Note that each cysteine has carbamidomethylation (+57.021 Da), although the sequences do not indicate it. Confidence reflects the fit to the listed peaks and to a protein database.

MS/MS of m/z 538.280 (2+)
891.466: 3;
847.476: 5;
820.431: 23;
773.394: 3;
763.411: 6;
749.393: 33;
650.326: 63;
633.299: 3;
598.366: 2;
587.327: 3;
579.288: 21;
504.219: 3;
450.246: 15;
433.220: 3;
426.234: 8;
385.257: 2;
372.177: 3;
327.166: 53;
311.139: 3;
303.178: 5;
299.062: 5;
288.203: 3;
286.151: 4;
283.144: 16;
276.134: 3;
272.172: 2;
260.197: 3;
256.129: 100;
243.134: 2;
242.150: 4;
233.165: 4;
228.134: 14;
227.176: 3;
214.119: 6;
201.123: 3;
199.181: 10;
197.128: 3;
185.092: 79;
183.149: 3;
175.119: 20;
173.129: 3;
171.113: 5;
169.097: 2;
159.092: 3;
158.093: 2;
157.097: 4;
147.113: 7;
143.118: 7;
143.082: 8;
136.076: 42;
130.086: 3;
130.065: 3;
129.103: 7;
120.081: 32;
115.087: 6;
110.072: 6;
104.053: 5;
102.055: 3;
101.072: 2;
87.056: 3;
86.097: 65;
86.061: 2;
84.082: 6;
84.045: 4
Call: [Acetyl]-AAAAVAEFQR
Estimated confidence: 99%
Modifications: acetylation on the N-terminus
Elemental formula: C47H74N14O15
Theoretical neutral mass: 1074.5458 Da
Explained intensity: 69%
Protein's organism: Dicentrarchus labrax
Neutral mass: 1074.545 Da
What each peak is: [(84.045, "Imm-E-H2O"), (86.061, "a1"), (101.072, "Imm-Q"), (102.055, "Imm-E"), (115.087, "internal AA-CO"), (120.081, "Imm-F"), (143.082, "internal AA"), (143.118, "internal AV-CO"), (157.097, "a2"), (158.093, "y1-NH3"), (171.113, "internal AV"), (175.119, "y1"), (185.092, "b2"), (214.119, "internal AAA"), (228.134, "a3"), (242.150, "internal AAV"), (256.129, "b3"), (276.134, "internal FQ"), (286.151, "y2-NH3"), (303.178, "y2"), (327.166, "b4"), (426.234, "b5"), (433.220, "y3-NH3"), (450.246, "y3"), (579.288, "y4"), (633.299, "y5-NH3"), (650.326, "y5"), (749.393, "y6"), (820.431, "y7"), (891.466, "y8")]

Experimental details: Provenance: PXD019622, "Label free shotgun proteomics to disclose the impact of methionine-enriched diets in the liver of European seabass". The sample originates from Dicentrarchus labrax. The sample: material: liver; time: 85 days of feeding. Protein cleavage by trypsin. Measured on Q Exactive.